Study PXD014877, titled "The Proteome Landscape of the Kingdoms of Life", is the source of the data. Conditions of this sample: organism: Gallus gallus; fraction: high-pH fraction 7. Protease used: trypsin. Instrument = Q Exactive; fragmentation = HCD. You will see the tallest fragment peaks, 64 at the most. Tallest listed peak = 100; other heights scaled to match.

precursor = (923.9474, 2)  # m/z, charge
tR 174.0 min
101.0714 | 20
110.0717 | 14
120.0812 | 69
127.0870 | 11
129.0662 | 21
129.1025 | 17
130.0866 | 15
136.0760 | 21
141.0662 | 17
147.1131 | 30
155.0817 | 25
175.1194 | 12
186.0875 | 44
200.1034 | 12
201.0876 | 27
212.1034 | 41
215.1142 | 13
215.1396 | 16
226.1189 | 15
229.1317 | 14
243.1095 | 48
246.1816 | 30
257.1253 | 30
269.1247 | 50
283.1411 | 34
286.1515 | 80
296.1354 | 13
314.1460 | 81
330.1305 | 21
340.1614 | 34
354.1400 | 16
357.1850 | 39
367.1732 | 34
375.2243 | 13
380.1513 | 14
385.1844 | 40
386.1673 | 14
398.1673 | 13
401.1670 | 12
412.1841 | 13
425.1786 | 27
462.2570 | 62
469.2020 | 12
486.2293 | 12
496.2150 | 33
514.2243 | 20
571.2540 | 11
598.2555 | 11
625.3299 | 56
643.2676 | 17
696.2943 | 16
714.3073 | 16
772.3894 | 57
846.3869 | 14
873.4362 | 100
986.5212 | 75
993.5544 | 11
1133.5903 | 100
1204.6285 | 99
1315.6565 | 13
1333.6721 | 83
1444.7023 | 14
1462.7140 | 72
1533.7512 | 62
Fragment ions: 147.1131 [y1+]; 246.1816 [y2+]; 375.2243 [y3+]; 462.2570 [y4+]; 772.3894 [y6+]; 873.4362 [y7+]; 986.5212 [y8+]; 1133.5903 [y9+]; 1204.6285 [y10+]; 1333.6721 [y11+]; 1462.7140 [y12+]; 1533.7512 [y13+]; 129.0662 [b2+]; 186.0875 [b3+]; 243.1095 [b4+]; 314.1460 [b5+]; 385.1844 [b6+]; 514.2243 [b7+]; 643.2676 [b8+]; 714.3073 [b9+]; 129.1025 [y1-H2O+]; 130.0866 [y1-NH3+]; 1315.6565 [y11-H2O+]; 1444.7023 [y12-H2O+]; 296.1354 [b5-H2O+]; 367.1732 [b6-H2O+]; 496.2150 [b7-H2O+]; 696.2943 [b9-H2O+]; 101.0714 [a2+]; 215.1142 [a4+]; 286.1515 [a5+]; 486.2293 [a7+]; 200.1034 [int(GAA)]; 201.0876 [int(AE)]; 215.1396 [int(LT)]; 257.1253 [int(AGGA)]; 330.1305 [int(AEE)]; 401.1670 [int(AAEE)]; 120.0812 [immonium F]; 136.0760 [immonium Y]
Sequence: GAGGAAEEAFLTFYSEVK
Assignment confidence: very strong
Modified residues: none | Bond coverage: 15 of 17 | Protein: DnaJ homolog subfamily C member 8 (DNAJC8, F1ND15) | Observed mass: 1845.880 Da | Stretches of unproven order: G1-A2, F13-Y14